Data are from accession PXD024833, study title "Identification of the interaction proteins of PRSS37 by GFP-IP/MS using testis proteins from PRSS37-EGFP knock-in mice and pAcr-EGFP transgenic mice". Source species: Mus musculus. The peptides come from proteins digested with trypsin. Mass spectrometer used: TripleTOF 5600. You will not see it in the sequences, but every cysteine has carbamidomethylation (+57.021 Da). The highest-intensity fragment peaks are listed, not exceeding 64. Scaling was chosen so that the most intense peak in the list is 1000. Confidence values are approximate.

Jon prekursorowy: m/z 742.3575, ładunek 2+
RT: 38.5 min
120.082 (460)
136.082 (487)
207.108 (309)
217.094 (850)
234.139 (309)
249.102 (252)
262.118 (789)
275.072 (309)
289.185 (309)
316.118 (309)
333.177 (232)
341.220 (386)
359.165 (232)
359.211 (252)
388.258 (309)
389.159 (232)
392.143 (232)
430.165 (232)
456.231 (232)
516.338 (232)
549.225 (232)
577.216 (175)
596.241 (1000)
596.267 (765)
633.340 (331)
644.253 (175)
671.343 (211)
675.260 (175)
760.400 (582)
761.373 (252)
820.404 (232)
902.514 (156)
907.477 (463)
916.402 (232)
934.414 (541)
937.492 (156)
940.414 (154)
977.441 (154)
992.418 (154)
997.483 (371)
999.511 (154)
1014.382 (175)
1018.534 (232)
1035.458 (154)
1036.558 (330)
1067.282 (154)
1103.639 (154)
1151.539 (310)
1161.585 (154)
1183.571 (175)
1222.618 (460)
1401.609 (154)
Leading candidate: FNADEFEDKVAAK (prob. 0.90)
Modifications: none; Elemental formula: C66H98N16O23; Theoretical neutral mass: 1482.6991 Da; Share of listed intensity explained: 31%; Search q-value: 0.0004; From protein: Large ribosomal subunit protein uL16-like (Rpl10l, P86048); Position in protein: 176-188; Measured neutral mass: 1482.700 Da
Fragment matches:
120.082 (460) [F immonium]
136.082 (487) [n/a]
207.108 (309) [n/a]
217.094 (850) [n/a]
234.139 (309) [n/a]
249.102 (252) [n/a]
262.118 (789) [b2]
275.072 (309) [n/a]
289.185 (309) [y3]
316.118 (309) [n/a]
333.177 (232) [n/a]
341.220 (386) [n/a]
359.165 (232) [n/a]
359.211 (252) [n/a]
388.258 (309) [y4]
389.159 (232) [n/a]
392.143 (232) [internal DEF]
430.165 (232) [b4-18]
456.231 (232) [n/a]
516.338 (232) [y5]
549.225 (232) [a5]
577.216 (175) [b5]
596.241 (1000) [n/a]
596.267 (765) [n/a]
633.340 (331) [n/a]
644.253 (175) [n/a]
671.343 (211) [n/a]
675.260 (175) [n/a]
760.400 (582) [y7]
761.373 (252) [n/a]
820.404 (232) [n/a]
902.514 (156) [n/a]
907.477 (463) [y8]
916.402 (232) [n/a]
934.414 (541) [n/a]
937.492 (156) [n/a]
940.414 (154) [n/a]
977.441 (154) [n/a]
992.418 (154) [n/a]
997.483 (371) [n/a]
999.511 (154) [n/a]
1014.382 (175) [n/a]
1018.534 (232) [y9-18]
1035.458 (154) [n/a]
1036.558 (330) [n/a]
1067.282 (154) [n/a]
1103.639 (154) [n/a]
1151.539 (310) [y10]
1161.585 (154) [n/a]
1183.571 (175) [n/a]
1222.618 (460) [y11]
1401.609 (154) [n/a]